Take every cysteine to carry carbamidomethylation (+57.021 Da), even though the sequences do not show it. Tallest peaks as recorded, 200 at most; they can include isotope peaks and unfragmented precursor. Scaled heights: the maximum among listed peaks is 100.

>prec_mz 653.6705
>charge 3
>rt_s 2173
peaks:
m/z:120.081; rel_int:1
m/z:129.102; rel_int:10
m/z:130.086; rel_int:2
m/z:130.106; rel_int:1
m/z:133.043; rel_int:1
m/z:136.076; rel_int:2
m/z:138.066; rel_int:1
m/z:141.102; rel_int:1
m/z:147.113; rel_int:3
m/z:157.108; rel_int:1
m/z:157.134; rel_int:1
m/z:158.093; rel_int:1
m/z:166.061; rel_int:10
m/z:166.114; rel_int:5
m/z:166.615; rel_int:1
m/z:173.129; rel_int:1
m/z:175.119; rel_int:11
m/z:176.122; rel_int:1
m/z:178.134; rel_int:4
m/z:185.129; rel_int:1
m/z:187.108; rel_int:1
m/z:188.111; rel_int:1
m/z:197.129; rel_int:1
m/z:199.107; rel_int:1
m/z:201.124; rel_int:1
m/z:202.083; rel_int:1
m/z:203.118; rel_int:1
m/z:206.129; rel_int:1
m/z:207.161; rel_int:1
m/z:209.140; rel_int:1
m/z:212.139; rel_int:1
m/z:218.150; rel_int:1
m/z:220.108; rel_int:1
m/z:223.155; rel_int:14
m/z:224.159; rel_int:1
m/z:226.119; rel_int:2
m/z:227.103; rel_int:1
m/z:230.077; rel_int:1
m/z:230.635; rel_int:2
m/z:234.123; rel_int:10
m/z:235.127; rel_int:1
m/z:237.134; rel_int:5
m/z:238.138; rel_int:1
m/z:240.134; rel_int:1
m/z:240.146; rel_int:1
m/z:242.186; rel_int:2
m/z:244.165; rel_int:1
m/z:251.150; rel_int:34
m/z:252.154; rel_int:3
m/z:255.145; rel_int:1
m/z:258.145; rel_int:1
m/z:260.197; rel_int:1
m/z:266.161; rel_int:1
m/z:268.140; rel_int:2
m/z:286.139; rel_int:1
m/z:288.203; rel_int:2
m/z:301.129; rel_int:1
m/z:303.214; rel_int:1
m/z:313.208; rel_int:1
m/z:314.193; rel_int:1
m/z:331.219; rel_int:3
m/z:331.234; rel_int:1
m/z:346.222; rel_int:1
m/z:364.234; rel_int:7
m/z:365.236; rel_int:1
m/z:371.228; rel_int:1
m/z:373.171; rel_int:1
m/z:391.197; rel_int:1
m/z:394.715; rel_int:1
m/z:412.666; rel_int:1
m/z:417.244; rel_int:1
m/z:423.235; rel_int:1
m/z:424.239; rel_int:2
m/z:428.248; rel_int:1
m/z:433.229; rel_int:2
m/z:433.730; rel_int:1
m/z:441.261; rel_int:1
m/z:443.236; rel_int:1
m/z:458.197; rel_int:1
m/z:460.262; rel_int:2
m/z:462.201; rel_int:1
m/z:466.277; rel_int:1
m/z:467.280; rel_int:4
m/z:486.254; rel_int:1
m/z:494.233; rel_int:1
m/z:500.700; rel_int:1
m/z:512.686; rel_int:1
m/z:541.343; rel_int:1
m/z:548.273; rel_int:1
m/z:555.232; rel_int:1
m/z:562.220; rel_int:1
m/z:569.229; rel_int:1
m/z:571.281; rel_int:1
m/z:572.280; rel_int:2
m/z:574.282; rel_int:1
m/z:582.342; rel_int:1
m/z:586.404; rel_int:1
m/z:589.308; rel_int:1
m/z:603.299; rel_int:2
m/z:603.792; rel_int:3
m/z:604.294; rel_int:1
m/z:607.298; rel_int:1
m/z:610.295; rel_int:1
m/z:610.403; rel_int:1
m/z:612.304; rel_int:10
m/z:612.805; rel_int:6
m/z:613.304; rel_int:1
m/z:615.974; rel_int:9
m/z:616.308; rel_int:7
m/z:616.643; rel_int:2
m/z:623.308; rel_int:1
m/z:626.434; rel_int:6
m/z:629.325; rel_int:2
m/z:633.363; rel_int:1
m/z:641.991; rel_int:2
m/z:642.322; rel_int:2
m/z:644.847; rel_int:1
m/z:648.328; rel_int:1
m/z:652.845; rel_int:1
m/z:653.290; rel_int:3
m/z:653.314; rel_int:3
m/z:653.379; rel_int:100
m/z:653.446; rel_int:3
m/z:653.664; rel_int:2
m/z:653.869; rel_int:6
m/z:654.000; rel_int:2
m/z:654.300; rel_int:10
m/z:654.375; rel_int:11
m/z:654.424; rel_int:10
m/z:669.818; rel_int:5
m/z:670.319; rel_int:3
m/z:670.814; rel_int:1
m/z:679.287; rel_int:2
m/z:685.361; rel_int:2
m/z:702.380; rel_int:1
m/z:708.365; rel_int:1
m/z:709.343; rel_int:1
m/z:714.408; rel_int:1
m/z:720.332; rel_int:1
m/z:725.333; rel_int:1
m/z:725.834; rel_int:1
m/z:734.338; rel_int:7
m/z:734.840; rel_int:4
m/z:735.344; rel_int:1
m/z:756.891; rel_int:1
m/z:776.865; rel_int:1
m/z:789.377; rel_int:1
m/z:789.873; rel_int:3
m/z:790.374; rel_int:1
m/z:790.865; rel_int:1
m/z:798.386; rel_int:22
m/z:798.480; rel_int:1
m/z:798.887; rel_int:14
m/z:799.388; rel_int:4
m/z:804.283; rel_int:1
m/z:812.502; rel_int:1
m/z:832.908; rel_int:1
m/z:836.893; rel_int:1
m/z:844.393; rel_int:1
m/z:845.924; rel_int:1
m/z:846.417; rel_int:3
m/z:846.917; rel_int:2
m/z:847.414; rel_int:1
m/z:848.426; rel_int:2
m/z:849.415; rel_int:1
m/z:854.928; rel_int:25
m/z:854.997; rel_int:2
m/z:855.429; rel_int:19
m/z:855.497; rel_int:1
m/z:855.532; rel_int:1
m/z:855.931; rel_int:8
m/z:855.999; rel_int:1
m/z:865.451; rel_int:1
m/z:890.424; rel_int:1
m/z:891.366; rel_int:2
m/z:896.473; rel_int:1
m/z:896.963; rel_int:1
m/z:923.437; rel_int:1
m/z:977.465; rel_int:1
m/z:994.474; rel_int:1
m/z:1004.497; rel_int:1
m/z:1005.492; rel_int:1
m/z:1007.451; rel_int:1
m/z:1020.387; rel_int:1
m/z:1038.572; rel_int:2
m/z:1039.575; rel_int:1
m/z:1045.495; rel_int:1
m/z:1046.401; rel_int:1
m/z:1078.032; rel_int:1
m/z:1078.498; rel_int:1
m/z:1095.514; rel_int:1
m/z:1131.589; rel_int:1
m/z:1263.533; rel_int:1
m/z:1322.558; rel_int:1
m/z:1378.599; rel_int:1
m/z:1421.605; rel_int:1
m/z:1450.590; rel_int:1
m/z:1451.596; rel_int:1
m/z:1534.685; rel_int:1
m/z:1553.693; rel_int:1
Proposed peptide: LHLKEDQTEYLEERR (confidence 99%)
Modified residues: none
Error: +2.0 ppm
Bond coverage: 12 of 14
Measured neutral mass: 1957.990 Da
Residues whose order the peaks leave open: T8-E9, Y10-L11
Annotated peaks: 175.12: y1; 331.22: y2; 166.11: y2(2+); 460.26: y3; 230.64: y3(2+); 589.31: y4; 865.45: y6; 433.23: y6(2+); 548.27: y8(2+); 612.30: y9(2+); 669.82: y10(2+); 734.34: y11(2+); 798.39: y12(2+); 854.93: y13(2+); 615.97: y14(3+); 251.15: b2; 364.23: b3; 157.11: y1-H2O; 158.09: y1-NH3; 313.21: y2-H2O; 314.19: y2-NH3; 443.24: y3-NH3; 572.28: y4-NH3; 685.36: y5-NH3; 848.43: y6-NH3; 977.47: y7-NH3; 603.30: y9-H2O(2+); 603.79: y9-NH3(2+); 725.33: y11-H2O(2+); 789.38: y12-H2O(2+); 789.87: y12-NH3(2+); 845.92: y13-H2O(2+); 846.42: y13-NH3(2+); 346.22: b3-H2O; 223.16: a2; 653.66: parent(3+); 240.13: internal KE-H2O; 242.19: internal LK; 258.15: internal KE; 371.23: internal LKE; 373.17: internal KED; 486.25: internal LKED; 136.08: immonium Y; 166.62: y2(2+) 13C; 176.12: y1 13C; 224.16: a2 13C; 252.15: b2 13C; 365.24: b3 13C; 433.73: y6(2+) 13C; 604.29: y9-NH3(2+) 13C; 612.81: y9(2+) 13C; 613.30: y9(2+) 13C2; 616.31: y14(3+) 13C; 616.64: y14(3+) 13C2; 654.00: parent(3+) 13C; 670.32: y10(2+) 13C; 670.81: y10(2+) 13C2; 725.83: y11-H2O(2+) 13C; 734.84: y11(2+) 13C; 735.34: y11(2+) 13C2; 790.37: y12-NH3(2+) 13C; 798.89: y12(2+) 13C; 799.39: y12(2+) 13C2; 846.92: y13-NH3(2+) 13C; 847.41: y13-NH3(2+) 13C2; 855.43: y13(2+) 13C; 855.93: y13(2+) 13C2

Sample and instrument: Origin (species): Homo sapiens. Recorded for this sample: clinical group: histologically normal; time: fetal; material: liver; extract: basic reversed-phase peptide fractionation; method: basic reversed-phase fractionation, LTQ Orbitrap Elite; fraction: 35. How were the ions fragmented? By HCD.